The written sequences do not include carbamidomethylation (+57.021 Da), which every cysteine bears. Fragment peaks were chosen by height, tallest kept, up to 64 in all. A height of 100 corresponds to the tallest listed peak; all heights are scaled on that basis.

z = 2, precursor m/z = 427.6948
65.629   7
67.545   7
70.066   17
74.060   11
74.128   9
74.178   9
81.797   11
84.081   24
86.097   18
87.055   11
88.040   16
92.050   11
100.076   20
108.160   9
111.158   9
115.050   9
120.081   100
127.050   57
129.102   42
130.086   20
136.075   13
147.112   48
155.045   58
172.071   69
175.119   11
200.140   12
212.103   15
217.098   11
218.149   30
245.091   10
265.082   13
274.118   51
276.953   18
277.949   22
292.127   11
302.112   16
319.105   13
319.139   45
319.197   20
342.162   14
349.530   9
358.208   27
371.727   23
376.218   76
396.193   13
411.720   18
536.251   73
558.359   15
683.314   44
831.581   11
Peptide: GNFCGTAK
ID confidence: 99%
Monoisotopic mass: 853.3752 Da
Cleavages seen: 6 of 7
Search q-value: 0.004
Precursor neutral mass: 853.375 Da
Termini: one end was not made by the enzyme
Order not fixed by the main ion series: G1-N2
Matched peaks:
147.112  y1
218.149  y2
319.197  y3
376.218  y4
536.251  y5
683.314  y6
342.162  y6++
172.071  b2
319.139  b3
129.102  y1-H2O
130.086  y1-NH3
200.140  y2-H2O
358.208  y4-H2O
155.045  b2-NH3
302.112  b3-NH3
319.105  internal CGT
74.060  immonium T
84.081  immonium K-NH3
87.055  immonium N
120.081  immonium F

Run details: Proteolysis: trypsin. Which instrument and fragmentation? Q Exactive and HCD.